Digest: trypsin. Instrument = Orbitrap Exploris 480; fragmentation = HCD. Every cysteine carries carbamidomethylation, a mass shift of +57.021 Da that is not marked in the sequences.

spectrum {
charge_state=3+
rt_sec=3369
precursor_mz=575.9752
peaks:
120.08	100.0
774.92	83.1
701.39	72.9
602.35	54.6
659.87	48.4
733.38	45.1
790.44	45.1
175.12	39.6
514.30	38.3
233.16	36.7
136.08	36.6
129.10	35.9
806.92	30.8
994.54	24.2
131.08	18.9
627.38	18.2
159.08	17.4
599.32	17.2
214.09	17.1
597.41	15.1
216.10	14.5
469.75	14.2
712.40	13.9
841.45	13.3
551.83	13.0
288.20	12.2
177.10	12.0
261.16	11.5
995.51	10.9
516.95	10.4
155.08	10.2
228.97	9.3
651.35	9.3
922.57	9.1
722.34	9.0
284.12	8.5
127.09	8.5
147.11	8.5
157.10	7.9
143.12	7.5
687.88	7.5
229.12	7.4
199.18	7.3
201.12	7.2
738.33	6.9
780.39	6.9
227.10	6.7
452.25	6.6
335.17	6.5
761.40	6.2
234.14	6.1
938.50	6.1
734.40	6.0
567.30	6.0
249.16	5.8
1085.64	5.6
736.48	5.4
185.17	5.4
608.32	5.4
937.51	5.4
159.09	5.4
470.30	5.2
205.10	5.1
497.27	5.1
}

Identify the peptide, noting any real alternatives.
IFM(+15.99)DTYWRPVIIR
Est. probability: 0.99

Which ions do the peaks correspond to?
120.08: immonium F; 774.92: y12-CH4SO++; 701.39: y11-CH4SO++; 602.35: y9++; 659.87: y10++; 733.38: y11++; 175.12: y1+; 233.16: a2+; 136.08: immonium Y; 806.92: y12++; 597.41: y5+; 551.83: y8++; 288.20: y2+; 261.16: b2+; 651.35: y10-NH3++; 922.57: y7-NH3+; 736.48: y6-NH3+; 159.09: immonium W; 470.30: y7++

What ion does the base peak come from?
The ion immonium F gives the peak at m/z 120.08; it corresponds to the immonium ion of phenylalanine.